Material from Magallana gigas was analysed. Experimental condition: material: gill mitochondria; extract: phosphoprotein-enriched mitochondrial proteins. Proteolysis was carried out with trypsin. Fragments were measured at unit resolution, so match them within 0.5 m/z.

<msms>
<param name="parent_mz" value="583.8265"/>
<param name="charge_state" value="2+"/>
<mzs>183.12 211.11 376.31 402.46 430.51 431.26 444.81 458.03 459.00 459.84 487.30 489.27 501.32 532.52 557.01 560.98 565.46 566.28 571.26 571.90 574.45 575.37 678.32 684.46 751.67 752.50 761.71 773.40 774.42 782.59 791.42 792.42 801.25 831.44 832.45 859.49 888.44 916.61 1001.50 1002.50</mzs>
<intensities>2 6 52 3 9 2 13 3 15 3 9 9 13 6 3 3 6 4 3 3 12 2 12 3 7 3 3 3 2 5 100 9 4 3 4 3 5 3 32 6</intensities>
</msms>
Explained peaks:
- 376.31: y3
- 489.27: y4
- 678.32: b6
- 791.42: b7
- 888.44: b8
- 444.81: b8++
- 1001.50: b9
- 501.32: b9++
- 183.12: b2-NH3
- 773.40: b7-H2O
- 487.30: a5
- 574.45: prec-H2O++
- 792.42: b7 13C
- 1002.50: b9 13C
Peptide: AKIDSYIPIF (0.90)
Molecular formula: C57H87N11O15
Monoisotopic mass: 1165.6383 Da
Backbone bonds with an ion: 4 of 9
Neutral mass: 1165.638 Da
Order not shown by the fragments: A1-Y6